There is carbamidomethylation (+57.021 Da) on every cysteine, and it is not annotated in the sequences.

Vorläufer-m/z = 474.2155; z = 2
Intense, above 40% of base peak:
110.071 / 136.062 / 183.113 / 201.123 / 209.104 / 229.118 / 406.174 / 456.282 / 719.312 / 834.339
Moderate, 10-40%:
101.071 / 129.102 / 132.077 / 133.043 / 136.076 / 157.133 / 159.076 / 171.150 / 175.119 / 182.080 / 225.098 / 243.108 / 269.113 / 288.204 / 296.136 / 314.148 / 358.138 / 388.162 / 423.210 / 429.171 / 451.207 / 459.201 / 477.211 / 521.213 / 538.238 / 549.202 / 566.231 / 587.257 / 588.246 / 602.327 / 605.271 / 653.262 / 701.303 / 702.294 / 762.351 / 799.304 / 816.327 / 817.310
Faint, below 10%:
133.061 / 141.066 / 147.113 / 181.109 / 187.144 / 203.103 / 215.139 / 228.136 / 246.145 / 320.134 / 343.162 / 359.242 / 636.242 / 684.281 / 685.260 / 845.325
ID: LDNQAHSY, high, 99%
PTMs: none | Molecular formula: C40H58N12O15 | Monoisotopic mass: 946.4145 Da | Matched intensity: 58% | Bond coverage: 7 of 7 | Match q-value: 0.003
Fragment assignments: 182.080 (y1); 269.113 (y2); 406.174 (y3); 477.211 (y4); 605.271 (y5); 719.312 (y6); 834.339 (y7); 229.118 (b2); 343.162 (b3); 388.162 (y3-H2O); 459.201 (y4-H2O); 587.257 (y5-H2O); 588.246 (y5-NH3); 701.303 (y6-H2O); 702.294 (y6-NH3); 816.327 (y7-H2O); 817.310 (y7-NH3); 201.123 (a2); 181.109 (internal AH-CO); 209.104 (internal AH); 225.098 (internal HS); 243.108 (internal NQ); 296.136 (internal AHS); 314.148 (internal NQA); 358.138 (internal DNQ); 429.171 (internal DNQA); 451.207 (internal NQAH); 101.071 (imm Q); 110.071 (imm H); 136.076 (imm Y)

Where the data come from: Digestion enzyme: trypsin. Fragment spectra were generated by HCD and measured on Orbitrap Exploris 240.